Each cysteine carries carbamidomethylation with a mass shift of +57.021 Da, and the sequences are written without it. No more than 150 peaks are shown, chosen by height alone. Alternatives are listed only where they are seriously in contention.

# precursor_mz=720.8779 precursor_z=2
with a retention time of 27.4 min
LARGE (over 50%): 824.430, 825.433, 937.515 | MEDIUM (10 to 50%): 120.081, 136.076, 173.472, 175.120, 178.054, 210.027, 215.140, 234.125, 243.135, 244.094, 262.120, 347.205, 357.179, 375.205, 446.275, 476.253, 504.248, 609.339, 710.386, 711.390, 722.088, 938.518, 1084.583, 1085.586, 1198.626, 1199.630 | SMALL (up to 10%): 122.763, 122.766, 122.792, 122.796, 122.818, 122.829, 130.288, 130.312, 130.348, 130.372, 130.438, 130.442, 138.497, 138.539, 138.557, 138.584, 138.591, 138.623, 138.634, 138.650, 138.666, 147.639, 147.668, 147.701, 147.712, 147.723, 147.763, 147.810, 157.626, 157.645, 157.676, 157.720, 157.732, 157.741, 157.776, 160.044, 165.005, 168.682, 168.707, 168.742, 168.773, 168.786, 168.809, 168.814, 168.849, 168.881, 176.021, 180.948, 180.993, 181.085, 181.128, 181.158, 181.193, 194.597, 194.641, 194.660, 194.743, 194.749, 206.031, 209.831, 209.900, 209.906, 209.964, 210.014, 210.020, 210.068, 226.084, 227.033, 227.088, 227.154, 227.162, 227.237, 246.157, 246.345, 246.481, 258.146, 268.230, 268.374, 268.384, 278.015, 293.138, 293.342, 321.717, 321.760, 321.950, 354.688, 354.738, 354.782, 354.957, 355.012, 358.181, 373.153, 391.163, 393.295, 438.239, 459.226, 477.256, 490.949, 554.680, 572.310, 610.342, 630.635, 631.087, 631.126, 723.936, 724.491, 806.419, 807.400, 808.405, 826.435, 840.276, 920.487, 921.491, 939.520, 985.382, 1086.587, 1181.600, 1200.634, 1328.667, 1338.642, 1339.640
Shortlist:
* LENFLNTYVTAR (confidence 99%)
PTMs: none | Formula: C65H101N17O20 | Calculated monoisotopic mass: 1439.7409 Da | Share of listed intensity explained: 58% | Cleavages seen: 10 of 11 | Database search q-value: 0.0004 | From protein: Conserved hypopethical protein (KsCSTR_15790, Q1Q1P4) | Residues: 326-337 | Protein's organism: Kuenenia stuttgartiensis | Measured neutral mass: 1439.741 Da | Residues the ladder does not order: L1-E2
Labelled peaks: imm. F 120.081 | imm. Y 136.076 | y1 175.120 | a2 215.140 | internal EN-H2O 226.084 | internal NF-CO 234.125 | b2 243.135 | internal EN 244.094 | y2 246.157 | internal NF 262.120 | y3 347.205 | b3 357.179 | b3 isotope 358.181 | internal ENF-H2O 373.153 | internal NFL 375.205 | internal ENF 391.163 | y4 446.275 | a4 476.253 | a4 isotope 477.256 | b4 504.248 | y5 609.339 | y5 isotope 610.342 | y6 710.386 | y6 isotope 711.390 | y7-H2O 806.419 | y7-NH3 807.400 | y7-NH3 isotope 808.405 | y7 824.430 | y7 isotope 825.433 | y7 2nd isotope 826.435 | y8-NH3 920.487 | y8-NH3 isotope 921.491 | y8 937.515 | y8 isotope 938.518 | y8 2nd isotope 939.520 | y9 1084.583 | y9 isotope 1085.586 | y9 2nd isotope 1086.587 | y10-NH3 1181.600 | y10 1198.626 | y10 isotope 1199.630 | y10 2nd isotope 1200.634

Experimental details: organism=Candidatus Kuenenia stuttgartensis. Experimental condition: run type: fraction series; strain: CSTR1; material: cell extract; extract: size exclusion fraction F4 (0.5 mL); fraction: F4. The protease here was trypsin. MS2 spectra: HCD, acquired on Orbitrap Fusion.